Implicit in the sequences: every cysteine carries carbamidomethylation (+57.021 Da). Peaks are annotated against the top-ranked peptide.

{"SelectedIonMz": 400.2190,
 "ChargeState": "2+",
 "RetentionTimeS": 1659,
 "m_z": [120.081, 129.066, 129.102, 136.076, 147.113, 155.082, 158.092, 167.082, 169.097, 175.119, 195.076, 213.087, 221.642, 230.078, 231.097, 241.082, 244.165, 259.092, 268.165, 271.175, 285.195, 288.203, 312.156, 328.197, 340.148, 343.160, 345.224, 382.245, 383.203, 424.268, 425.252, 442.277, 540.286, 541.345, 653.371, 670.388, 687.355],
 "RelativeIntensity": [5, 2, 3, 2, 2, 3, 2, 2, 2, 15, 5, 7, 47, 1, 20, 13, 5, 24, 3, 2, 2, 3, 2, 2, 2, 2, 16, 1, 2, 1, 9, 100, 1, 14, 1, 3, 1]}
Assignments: internal PG = 155.082, y1-NH3 = 158.092, y1 = 175.119, y4 2+ = 221.642, a2 = 231.097, b2-H2O = 241.082, b2 = 259.092, internal PGL = 268.165, y5 2+ = 271.175, y2 = 288.203, y3-NH3 = 328.197, b3-H2O = 340.148, y3 = 345.224, y4-H2O = 424.268, y4-NH3 = 425.252, y4 = 442.277, y5 = 541.345, y6 = 670.388
Possible sequences:
1) EEVPGLR - 0.99
Modifications: none
Chemical formula: C34H58N10O12
Monoisotopic mass: 798.4236 Da
Precursor mass error: -0.2 ppm
Precursor neutral mass: 798.423 Da
Order not shown by the fragments: none

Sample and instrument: Digested with trypsin. Measured on Q Exactive HF.